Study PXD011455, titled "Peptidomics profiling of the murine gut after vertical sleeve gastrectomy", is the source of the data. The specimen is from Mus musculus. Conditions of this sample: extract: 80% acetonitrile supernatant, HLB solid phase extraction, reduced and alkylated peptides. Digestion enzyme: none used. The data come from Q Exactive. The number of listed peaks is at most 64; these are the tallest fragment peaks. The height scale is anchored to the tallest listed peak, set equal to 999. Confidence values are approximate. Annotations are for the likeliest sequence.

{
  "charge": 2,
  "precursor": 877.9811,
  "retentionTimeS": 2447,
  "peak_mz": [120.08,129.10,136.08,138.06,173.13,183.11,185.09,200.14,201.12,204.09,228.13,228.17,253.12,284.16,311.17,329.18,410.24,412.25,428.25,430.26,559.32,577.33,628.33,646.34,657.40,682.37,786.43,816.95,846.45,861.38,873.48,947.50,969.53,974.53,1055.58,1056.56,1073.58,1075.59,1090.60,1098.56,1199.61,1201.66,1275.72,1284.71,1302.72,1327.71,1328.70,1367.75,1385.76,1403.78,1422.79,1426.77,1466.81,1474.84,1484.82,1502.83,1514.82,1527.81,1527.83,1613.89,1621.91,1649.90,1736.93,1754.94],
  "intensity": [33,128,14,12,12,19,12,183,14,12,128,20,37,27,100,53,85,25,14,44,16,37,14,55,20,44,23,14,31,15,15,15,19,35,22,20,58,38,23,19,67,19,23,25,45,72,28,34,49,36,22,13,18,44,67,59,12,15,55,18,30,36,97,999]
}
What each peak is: 253.12 is y2 +FS; 682.37 is y6; 969.53 is y9 +STV; 1098.56 is y10 +E; 1199.61 is y11 +T; 1327.71 is y12 +K; 1426.77 is y13 +V; 1527.83 is y14 +T; 228.13 is b2 +NI; 329.18 is b3 +T; 428.25 is b4 +V; 657.40 is b6 +KT; 786.43 is b7 +E; 873.48 is b8 +S; 974.53 is b9 +T; 1073.58 is b10 +V; 1201.66 is b11 +K; 1302.72 is b12 +T; 1403.78 is b13 +T; 1502.83 is b14 +V; 1649.90 is b15 +F; 311.17 is b3-H2O; 410.24 is b4-H2O; 1055.58 is b10-H2O; 1056.56 is b10-NH3; 1284.71 is b12-H2O; 1385.76 is b13-H2O; 1484.82 is b14-H2O; 816.95 is b15-NH3++; 200.14 is a2; 1474.84 is a14; 1621.91 is a15; 1754.94 is p; 173.13 is int. TV-CO; 183.11 is int. TV-H2O; 201.12 is int. TV; 228.17 is int. VK; 430.26 is int. TVKT; 120.08 is imm. F
Peptide call: NITVKTESTVKTTVFS, 99%
Modified residues: none
Monoisotopic mass: 1753.9462 Da
Intensity explained: 78%
Protein match: Fatty acid-binding protein 5 (Fabp5, Q05816)
Residues: 51-66
Stretches of unproven order: N1-I2